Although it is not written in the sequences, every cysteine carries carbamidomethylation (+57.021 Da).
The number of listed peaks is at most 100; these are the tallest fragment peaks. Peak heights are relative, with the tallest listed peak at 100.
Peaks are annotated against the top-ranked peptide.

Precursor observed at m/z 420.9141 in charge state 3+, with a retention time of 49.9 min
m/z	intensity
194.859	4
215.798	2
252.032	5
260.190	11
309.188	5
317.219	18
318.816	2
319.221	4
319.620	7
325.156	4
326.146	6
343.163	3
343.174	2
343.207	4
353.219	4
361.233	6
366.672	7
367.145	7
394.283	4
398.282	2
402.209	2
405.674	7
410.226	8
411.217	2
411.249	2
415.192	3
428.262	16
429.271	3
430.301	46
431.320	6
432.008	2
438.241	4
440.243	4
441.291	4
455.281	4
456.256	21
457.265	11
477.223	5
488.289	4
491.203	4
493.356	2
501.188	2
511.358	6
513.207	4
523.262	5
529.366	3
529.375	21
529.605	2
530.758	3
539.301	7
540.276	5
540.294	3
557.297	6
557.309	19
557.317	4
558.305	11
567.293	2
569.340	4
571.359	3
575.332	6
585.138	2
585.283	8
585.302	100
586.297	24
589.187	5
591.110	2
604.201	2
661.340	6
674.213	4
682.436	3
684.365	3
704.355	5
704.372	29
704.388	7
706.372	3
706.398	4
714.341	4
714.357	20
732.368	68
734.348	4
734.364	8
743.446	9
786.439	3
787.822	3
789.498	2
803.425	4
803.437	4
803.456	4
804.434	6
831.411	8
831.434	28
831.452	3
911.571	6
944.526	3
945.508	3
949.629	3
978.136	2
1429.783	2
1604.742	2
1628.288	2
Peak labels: 317.22 (y3); 430.30 (y4); 529.38 (y5); 488.29 (y9^2); 343.17 (b3); 456.26 (b4); 585.30 (b5); 732.37 (b6); 831.43 (b7); 944.53 (b8); 325.16 (b3-H2O); 326.15 (b3-NH3); 438.24 (b4-H2O); 567.29 (b5-H2O); 714.36 (b6-H2O); 428.26 (a4); 704.37 (a6); 803.44 (a7)
Candidates, best first: {"ERGLEFVIGKI": "99%"}
Modified residues: none
Elemental formula: C58H97N15O16
Theoretical neutral mass: 1259.7238 Da
Mass error: -2.6 ppm
Share of listed intensity explained: 50%
From protein: Tungsten-containing aldehyde ferredoxin oxidoreductase (NEF87_000184, A0ABY6HK49)
Species: Candidatus Lokiarchaeum

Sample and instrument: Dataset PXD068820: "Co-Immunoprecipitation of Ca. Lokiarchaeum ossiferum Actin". Sample origin: Candidatus Lokiarchaeum ossiferum. Recorded for this sample: material: formaldehyde-crosslinked cell lysate; treatment: IgG beads (control); extract: immunoprecipitation, on-bead digest. Cleaved with trypsin. The peptides were measured on timsTOF HT.